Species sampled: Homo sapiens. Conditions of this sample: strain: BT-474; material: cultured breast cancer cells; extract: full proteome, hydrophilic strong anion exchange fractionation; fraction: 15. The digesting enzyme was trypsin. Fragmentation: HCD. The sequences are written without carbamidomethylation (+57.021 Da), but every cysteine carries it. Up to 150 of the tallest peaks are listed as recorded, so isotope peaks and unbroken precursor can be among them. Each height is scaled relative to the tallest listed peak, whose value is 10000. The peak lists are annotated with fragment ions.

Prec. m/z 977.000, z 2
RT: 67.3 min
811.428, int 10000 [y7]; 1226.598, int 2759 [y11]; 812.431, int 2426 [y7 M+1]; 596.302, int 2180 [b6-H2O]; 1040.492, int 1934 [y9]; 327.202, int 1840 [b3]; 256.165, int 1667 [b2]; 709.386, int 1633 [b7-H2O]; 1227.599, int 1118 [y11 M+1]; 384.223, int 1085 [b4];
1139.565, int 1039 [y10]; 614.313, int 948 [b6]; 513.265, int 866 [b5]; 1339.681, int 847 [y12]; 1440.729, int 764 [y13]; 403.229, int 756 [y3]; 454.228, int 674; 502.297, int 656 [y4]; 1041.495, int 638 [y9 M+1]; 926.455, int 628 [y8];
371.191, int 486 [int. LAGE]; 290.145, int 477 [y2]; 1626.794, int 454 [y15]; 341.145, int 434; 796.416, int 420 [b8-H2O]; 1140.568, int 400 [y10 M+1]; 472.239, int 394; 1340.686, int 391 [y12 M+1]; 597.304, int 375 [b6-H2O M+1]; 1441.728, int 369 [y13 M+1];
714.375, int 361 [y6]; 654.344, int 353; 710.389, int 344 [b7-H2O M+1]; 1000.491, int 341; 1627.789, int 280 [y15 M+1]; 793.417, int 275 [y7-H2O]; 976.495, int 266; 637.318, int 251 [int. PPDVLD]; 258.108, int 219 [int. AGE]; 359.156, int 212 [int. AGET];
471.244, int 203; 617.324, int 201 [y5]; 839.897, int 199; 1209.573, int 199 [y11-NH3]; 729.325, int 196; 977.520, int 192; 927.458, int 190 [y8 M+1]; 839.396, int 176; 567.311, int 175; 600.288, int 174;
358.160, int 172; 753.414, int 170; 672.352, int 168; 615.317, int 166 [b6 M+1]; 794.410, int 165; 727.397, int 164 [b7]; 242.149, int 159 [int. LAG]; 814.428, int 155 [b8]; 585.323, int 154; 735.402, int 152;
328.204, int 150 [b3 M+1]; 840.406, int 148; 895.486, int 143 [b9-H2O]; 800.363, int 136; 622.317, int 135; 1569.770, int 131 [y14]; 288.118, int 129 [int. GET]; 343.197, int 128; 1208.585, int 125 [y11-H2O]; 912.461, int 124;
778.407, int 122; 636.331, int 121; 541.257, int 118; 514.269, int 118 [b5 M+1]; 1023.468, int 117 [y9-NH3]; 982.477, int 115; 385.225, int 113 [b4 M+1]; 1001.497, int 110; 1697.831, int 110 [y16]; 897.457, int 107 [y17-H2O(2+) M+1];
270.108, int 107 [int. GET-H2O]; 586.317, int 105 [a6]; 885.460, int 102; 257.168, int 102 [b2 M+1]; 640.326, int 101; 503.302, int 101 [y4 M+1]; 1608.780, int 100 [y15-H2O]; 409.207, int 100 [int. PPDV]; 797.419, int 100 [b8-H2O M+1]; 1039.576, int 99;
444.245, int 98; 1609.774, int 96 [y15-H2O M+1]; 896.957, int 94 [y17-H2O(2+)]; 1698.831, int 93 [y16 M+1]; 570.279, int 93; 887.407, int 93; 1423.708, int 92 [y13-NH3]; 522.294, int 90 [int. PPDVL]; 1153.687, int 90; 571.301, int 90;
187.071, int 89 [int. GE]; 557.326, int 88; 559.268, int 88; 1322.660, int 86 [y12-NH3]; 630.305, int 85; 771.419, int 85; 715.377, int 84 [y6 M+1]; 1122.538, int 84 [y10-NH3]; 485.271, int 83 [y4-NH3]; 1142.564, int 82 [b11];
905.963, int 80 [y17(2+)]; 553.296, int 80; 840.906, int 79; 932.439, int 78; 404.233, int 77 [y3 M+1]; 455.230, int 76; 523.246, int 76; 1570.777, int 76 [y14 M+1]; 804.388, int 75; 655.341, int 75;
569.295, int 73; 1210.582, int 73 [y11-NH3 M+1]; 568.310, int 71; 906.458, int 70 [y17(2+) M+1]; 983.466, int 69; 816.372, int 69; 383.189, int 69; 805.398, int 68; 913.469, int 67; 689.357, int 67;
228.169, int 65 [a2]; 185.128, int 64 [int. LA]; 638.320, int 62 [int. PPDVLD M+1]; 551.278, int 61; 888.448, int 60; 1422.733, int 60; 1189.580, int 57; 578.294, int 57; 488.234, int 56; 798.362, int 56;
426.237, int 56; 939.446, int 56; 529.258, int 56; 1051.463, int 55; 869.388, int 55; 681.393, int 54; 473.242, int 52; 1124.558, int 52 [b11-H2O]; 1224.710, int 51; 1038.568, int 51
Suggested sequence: (carb)-VLAGETLSVNDPPDVLDR, secure
Mods: carbamylation on the N-terminus
Chemical formula: C83H137N23O31
Theoretical neutral mass: 1951.9851 Da
Intensity explained: 83%
Protein: Interleukin enhancer-binding factor 3 (ILF3, Q12906)
Location: 183-200
Protein's organism: Homo sapiens
Neutral mass: 1951.985 Da
Stretches of unproven order: D17-R18